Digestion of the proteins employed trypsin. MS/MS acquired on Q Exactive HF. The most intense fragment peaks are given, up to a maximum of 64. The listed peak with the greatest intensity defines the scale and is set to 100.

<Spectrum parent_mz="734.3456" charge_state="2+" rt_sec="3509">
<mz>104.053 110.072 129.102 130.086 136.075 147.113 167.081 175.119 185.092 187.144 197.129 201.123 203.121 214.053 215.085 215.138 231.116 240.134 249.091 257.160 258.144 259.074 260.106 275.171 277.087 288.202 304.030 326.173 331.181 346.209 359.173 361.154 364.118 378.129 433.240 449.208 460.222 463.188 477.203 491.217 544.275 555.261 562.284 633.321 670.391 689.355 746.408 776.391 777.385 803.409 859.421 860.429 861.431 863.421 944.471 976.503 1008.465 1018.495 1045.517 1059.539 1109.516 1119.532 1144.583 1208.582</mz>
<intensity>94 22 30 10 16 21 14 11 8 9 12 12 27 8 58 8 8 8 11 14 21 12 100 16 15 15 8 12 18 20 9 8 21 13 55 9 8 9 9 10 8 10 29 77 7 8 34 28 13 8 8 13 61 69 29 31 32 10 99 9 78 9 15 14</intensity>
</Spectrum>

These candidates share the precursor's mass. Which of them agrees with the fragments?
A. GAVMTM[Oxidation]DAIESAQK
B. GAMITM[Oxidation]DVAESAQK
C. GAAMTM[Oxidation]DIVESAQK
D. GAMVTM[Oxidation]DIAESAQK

D, namely GAMVTM[Oxidation]DIAESAQK.

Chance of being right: 0.99
Peak identities: b3 = 260.106, y10-CH4SO = 1045.517, immonium M = 104.053, y10 = 1109.516, y6 = 633.321, y8 = 861.431, y4 = 433.240, y7 = 746.408, y9 = 1008.465, y1-H2O = 129.102, y5 = 562.284, y9-CH4SO = 944.471, internal-MV-CO = 203.121, y2-NH3 = 258.144, internal-TM[Oxidation]D = 364.118, y1 = 147.113, y3 = 346.209, a4 = 331.181, y2 = 275.171, y11-CH4SO = 1144.583, y2-H2O = 257.160, y11 = 1208.582, internal-VT = 201.123, internal-TM[Oxidation] = 249.091, y1-NH3 = 130.086, y10^2 = 555.261, internal-VTM[Oxidation]D = 463.188, internal-TM[Oxidation]DI = 477.203, b4 = 359.173, b5 = 460.222, internal-MV = 231.116, y5-H2O = 544.275